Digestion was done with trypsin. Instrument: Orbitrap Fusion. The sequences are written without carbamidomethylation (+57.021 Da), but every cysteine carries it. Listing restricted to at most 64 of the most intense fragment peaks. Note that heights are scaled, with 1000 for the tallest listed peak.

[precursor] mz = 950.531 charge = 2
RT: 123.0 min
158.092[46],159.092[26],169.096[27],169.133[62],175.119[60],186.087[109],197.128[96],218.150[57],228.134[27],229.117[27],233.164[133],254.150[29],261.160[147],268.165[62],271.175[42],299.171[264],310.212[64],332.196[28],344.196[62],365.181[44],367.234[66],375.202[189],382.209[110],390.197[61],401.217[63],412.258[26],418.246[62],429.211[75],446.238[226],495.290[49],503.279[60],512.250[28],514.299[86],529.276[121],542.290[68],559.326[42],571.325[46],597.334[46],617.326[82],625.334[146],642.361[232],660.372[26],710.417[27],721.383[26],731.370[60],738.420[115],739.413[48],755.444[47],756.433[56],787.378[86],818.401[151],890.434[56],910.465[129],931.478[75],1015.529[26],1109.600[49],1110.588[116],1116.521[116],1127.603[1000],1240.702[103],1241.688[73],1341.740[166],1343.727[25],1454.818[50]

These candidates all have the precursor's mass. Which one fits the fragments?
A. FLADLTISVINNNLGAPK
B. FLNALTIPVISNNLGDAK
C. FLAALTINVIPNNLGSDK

B, peptide FLNALTIPVISNNLGDAK.

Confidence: very high, 99%
Peaks accounted for: {"158.092": "int NA-CO", "169.133": "int PV-CO", "186.087": "int NA", "197.128": "int PV", "218.150": "y2", "228.134": "int LN", "233.164": "a2", "261.160": "b2", "299.171": "int LNA", "310.212": "int IPV", "375.202": "b3", "390.197": "y4", "412.258": "int LNAL", "418.246": "a4", "429.211": "b4-NH3", "446.238": "b4", "503.279": "y5", "542.290": "b5-NH3", "559.326": "b5", "617.326": "y6", "625.334": "int PVISNN", "642.361": "b6-H2O", "660.372": "b6", "731.370": "y7", "755.444": "b7-H2O", "756.433": "b7-NH3", "818.401": "y8", "931.478": "y9", "1109.600": "y11-H2O", "1110.588": "y11-NH3", "1127.603": "y11", "1240.702": "y12", "1341.740": "y13", "1454.818": "y14"}